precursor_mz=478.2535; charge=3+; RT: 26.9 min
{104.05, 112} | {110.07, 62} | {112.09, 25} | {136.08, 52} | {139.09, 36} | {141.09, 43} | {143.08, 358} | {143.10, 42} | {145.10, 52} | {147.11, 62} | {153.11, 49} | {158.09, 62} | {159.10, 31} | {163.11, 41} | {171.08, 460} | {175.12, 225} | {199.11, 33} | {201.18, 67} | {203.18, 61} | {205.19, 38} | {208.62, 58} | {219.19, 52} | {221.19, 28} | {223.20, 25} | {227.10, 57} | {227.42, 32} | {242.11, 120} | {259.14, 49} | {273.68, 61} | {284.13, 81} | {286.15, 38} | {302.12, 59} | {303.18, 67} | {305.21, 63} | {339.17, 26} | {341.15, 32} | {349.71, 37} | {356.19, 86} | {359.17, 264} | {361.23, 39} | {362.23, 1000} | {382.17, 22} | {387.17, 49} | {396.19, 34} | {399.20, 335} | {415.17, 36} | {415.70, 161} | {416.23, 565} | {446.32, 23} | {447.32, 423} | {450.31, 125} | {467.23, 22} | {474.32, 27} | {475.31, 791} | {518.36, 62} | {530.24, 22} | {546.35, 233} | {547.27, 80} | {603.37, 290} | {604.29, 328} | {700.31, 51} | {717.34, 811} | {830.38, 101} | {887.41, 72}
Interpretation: [iTRAQ8plex]-GLAGP[Oxidation]P[Oxidation]GMP[Oxidation]GAR
Probability correct: 0.90
Elemental formula: C53[13C]7H101N18[15N]O19S; Monoisotopic mass: 1431.7447 Da; Precursor mass error: -4.2 ppm; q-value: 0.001; Source protein: Collagen type III alpha 1 chain (A0A8C2PK95); Location: 958-969; Organism: Capra hircus; Residues the ladder does not order: G10-A11
Marked peaks:
mz,ion
104.05,immonium M
112.09,immonium R-NH3
143.08,int. GP[Oxidation]-CO
158.09,y1-NH3
171.08,int. GP[Oxidation]
175.12,y1
199.11,int. P[Oxidation]P[Oxidation]-CO
208.62,y4++
227.10,int. P[Oxidation]P[Oxidation]
242.11,int. AGP[Oxidation]
284.13,int. GP[Oxidation]P[Oxidation]
286.15,y3-NH3
302.12,int. P[Oxidation]GM
303.18,y3
341.15,int. GP[Oxidation]P[Oxidation]G
359.17,y7++
362.23,b1
399.20,y4-NH3
415.17,int. P[Oxidation]P[Oxidation]GM
415.70,y8++
416.23,y4
447.32,a2
475.31,b2
518.36,a3
530.24,y5-NH3
546.35,b3
547.27,y5
603.37,b4
604.29,y6
700.31,y7-NH3
717.34,y7
830.38,y8
887.41,y9

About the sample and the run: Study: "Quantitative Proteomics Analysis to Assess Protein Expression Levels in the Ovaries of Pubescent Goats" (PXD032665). The analysed material came from Capra hircus. Experimental condition: strain: Anhui white goat; material: ovary; itraq mix: prepubertal and pubertal ovaries. Protease: trypsin. The mass spectrometer was Q Exactive HF.